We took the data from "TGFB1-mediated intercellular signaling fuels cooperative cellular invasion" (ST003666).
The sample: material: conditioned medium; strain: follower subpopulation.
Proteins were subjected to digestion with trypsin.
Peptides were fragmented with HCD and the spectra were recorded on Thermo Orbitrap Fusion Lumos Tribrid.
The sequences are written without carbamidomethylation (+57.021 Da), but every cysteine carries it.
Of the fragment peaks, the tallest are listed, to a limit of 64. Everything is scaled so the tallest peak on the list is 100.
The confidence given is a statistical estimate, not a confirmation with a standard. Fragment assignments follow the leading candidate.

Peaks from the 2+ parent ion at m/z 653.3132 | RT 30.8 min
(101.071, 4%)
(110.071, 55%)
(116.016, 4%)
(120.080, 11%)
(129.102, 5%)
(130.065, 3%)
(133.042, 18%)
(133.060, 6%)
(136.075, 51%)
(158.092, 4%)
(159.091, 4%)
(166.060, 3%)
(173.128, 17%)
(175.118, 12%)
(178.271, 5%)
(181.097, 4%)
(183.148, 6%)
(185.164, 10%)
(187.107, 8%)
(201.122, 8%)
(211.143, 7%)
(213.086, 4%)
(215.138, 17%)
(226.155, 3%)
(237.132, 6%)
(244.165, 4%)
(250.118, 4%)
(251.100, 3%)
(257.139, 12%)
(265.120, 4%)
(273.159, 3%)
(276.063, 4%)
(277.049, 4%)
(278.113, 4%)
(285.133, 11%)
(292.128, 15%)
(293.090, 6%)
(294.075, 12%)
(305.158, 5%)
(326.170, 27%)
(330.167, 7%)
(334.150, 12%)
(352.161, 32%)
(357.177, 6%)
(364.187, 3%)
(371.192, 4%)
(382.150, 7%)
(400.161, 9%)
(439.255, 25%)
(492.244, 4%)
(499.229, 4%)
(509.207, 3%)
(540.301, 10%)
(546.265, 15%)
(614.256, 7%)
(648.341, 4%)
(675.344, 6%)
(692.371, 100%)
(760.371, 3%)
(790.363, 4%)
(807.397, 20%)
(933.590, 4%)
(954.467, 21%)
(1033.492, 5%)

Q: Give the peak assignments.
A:
y1 +R	175.118
y6	692.371
y7 +D	807.397
y8 +F	954.467
y9++ +H	546.265
b3 +DVH	352.161
b4 +F	499.229
b5 +D	614.256
y1-NH3	158.092
y2-NH3	305.158
y6-NH3	675.344
b3-H2O	334.150
a2	187.107
int. DP	213.086
int. VH	237.132
int. HF-CO	257.139
int. HF	285.133
int. PTTA	371.192
int. HFD	400.161
immonium H	110.071
immonium F	120.080

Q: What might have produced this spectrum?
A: DVHFDPTTAFR - 0.99

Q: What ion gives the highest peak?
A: At m/z 692.371: y6, corresponding to the last 6 residues (PTTAFR), charge 1+.

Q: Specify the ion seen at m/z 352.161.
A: The peak at m/z 352.161 is the ion b3, which here means the first 3 residues (DVH), charge 1+.

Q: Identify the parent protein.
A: Agrin (AGRN, O00468), residues 1205 to 1215.

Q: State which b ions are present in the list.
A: b3, b4 and b5.